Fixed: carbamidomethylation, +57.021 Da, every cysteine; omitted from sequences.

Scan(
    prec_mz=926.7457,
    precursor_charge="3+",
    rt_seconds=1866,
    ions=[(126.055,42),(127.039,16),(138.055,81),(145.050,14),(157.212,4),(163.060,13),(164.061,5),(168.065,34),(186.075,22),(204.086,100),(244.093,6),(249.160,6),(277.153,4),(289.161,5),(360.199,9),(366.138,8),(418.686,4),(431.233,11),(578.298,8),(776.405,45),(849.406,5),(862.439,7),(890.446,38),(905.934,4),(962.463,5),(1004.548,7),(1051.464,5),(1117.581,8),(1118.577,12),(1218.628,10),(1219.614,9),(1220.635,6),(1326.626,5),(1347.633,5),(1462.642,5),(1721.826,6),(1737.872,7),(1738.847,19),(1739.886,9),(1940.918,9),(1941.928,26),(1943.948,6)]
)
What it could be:
  IYNETNINPTFAANR, glycosylated (about 1038 Da of glycan, composition uncertain), taking the precursor as the M+2 isotope peak [90%]
Labelled peaks:
138.055 → oxonium HexNAc fragment
168.065 → oxonium HexNAc-2H2O
186.075 → oxonium HexNAc-H2O
204.086 → oxonium HexNAc
244.093 → NE internal
249.160 → a2+
277.153 → b2+
289.161 → y2+
360.199 → y3+
366.138 → oxonium HexHexNAc
431.233 → y4+
578.298 → y5+
776.405 → y7+
890.446 → y8+
962.463 → b8+
1117.581 → y10+
1218.628 → y11+
1737.872 → Y0+
1940.918 → Y1+

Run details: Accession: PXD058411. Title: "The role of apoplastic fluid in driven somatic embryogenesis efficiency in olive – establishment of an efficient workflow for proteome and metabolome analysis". Origin (species): Olea europaea subsp. europaea. Conditioned medium centrifuged, filtered (0.45/0.22 µm), lyophilized, TCA/acetone precipitated (or loaded directly), S-Trap trypsin digestion, C18 StageTip cleanup; nanoLC on 50 cm C18, 90 min gradient, Orbitrap Exploris 240 positive DDA top20 HCD. Sample details: strain: cultivar Galega vulgar, embryogenic line; material: conditioned culture medium (secretome). Proteins were proteolysed with trypsin. The instrument used was Orbitrap Exploris 240.